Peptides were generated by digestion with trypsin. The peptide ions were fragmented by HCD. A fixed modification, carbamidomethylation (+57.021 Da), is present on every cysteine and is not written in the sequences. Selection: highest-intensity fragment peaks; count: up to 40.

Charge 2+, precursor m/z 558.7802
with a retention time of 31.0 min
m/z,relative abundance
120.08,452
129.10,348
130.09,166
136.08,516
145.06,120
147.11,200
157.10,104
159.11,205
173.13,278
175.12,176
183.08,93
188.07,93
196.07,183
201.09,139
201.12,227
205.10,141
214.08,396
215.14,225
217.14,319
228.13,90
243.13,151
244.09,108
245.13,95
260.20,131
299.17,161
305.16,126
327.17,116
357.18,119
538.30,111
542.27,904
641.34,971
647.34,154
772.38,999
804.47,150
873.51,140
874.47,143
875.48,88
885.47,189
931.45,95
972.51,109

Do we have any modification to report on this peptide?
Negative.

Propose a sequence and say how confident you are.
GSSLMVGYFR, confident

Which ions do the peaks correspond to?
120.08 [imm. F], 129.10 [internal-VG-CO], 136.08 [imm. Y], 145.06 [b2], 157.10 [internal-VG], 173.13 [internal-SL-CO], 175.12 [y1], 201.12 [internal-SL], 214.08 [b3-H2O], 217.14 [internal-LM-CO], 245.13 [internal-LM], 305.16 [y2-NH3], 327.17 [b4-H2O], 542.27 [y4], 641.34 [y5], 772.38 [y6], 885.47 [y7], 972.51 [y8]

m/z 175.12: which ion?
For m/z 175.12, the assignment is y1: the last residue (R), charge 1+.